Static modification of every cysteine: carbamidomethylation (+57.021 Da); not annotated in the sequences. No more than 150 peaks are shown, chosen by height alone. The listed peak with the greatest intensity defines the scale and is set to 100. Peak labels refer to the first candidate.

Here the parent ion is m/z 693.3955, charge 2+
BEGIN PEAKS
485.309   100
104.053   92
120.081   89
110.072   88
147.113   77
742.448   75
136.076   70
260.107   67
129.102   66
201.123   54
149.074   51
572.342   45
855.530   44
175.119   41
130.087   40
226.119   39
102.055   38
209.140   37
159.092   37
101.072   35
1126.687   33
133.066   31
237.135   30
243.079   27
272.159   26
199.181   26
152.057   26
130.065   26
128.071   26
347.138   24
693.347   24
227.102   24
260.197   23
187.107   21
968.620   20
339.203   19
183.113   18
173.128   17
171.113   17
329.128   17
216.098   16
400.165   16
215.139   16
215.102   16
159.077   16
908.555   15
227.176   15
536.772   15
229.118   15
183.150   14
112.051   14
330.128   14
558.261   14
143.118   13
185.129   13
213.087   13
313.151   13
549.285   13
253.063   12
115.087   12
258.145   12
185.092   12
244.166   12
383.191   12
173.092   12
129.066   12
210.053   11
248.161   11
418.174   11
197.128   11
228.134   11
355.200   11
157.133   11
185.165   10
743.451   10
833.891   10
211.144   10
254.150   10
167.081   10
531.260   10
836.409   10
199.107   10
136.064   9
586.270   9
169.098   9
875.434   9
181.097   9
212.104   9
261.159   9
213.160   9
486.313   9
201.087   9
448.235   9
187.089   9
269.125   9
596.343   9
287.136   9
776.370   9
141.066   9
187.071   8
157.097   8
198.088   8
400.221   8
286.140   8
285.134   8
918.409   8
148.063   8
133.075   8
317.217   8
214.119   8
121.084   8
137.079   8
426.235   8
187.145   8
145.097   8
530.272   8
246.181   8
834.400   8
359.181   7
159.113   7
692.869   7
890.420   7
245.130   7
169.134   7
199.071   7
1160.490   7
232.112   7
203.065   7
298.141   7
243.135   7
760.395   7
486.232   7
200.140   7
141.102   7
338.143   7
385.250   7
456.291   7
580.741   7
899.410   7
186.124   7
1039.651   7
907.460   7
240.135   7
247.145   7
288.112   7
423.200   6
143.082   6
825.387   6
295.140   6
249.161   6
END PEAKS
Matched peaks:
ion	m/z
y1	147.11
y2	260.20
y4	485.31
y5	572.34
y7	742.45
y8	855.53
y9	968.62
y10	1039.65
y11	1126.69
b2	260.11
b3	347.14
b4	418.17
b5	531.26
y1-H2O	129.10
y1-NH3	130.09
b2-NH3	243.08
b3-H2O	329.13
b4-H2O	400.17
a2	232.11
internal GIS-H2O	240.14
internal SAL-H2O	254.15
internal GIS	258.15
internal QSA-H2O	269.13
internal SAL	272.16
internal QSA	287.14
internal SPQ-H2O	295.14
internal SPQ	313.15
internal PQL	339.20
internal GISP	355.20
internal QSAL	400.22
internal ISPQ	426.24
imm(Q)	101.07
imm(M)	104.05
y4 iso1	486.31
y7 iso1	743.45
Best candidate: MQSALIGISPQLK [99%]
Molecular formula: C61H108N16O18S
Precursor error: +1.2 ppm
Share of listed intensity explained: 37%
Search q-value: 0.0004
Protein match: Poly(A) RNA polymerase gld-2 (gld-2, O17087)
Taxon: Caenorhabditis elegans

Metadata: The study covers Caenorhabditis elegans and Homo sapiens. The digestion used trypsin. MS instrument: Q Exactive HF | fragmentation: HCD.